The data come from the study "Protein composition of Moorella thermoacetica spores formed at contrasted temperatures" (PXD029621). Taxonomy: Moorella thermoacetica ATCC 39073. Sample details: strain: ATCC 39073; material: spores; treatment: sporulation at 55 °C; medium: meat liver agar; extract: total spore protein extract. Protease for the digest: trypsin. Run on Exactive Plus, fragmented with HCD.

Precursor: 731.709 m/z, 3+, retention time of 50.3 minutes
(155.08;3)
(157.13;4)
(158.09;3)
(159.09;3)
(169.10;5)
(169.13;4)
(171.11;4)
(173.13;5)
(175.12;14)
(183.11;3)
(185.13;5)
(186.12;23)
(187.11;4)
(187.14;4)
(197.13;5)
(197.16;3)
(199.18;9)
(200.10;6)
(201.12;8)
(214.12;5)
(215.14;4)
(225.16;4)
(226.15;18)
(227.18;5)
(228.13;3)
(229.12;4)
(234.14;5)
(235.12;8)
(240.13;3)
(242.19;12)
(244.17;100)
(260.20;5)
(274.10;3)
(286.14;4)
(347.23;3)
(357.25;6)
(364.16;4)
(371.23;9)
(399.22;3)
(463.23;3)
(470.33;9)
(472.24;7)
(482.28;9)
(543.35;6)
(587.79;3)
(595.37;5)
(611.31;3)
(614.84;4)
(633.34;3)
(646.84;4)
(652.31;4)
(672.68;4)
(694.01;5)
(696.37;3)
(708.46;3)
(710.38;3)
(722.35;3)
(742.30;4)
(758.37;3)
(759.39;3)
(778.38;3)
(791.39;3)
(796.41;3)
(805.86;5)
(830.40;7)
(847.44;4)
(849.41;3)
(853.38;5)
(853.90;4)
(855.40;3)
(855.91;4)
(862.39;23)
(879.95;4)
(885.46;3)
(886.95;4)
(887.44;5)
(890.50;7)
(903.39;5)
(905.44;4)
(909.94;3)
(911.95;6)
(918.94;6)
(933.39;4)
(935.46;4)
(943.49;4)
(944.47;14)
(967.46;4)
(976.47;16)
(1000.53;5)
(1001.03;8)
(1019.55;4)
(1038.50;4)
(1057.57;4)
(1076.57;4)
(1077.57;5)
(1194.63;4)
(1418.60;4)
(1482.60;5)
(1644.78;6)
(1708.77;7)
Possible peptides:
1. LKELERM(+15.99)EEEGTFDLLPK (confidence 90%)
PTMs: oxidation on M7 | Molecular formula: C96H157N23O33S | Intensity explained: 44% | Bond coverage: 9 of 17 | Measured neutral mass: 2192.105 Da | Residues whose order the peaks leave open: E5-E9, G11-D14, P17-K18
Ion assignments: 225.16 [b_2-NH3], 226.15 [y_2-H2O], 234.14 [b_4-NH3^2], 242.19 [b_2], 244.17 [y_2], 357.25 [y_3], 371.23 [b_3], 470.33 [y_4], 587.79 [b_9^2], 652.31 [b_10^2], 694.01 [y_17^3], 722.35 [b_12-H2O^2], 853.38 [b_14-H2O^2], 855.40 [y_14^2], 855.91 [y_14^2+i], 862.39 [b_14^2], 879.95 [y_15-CH4SO^2], 890.50 [y_8], 909.94 [b_15-H2O^2], 911.95 [y_15^2], 918.94 [b_15^2], 944.47 [y_16-CH4SO^2], 967.46 [y_16-H2O^2], 976.47 [y_16^2], 1019.55 [y_9]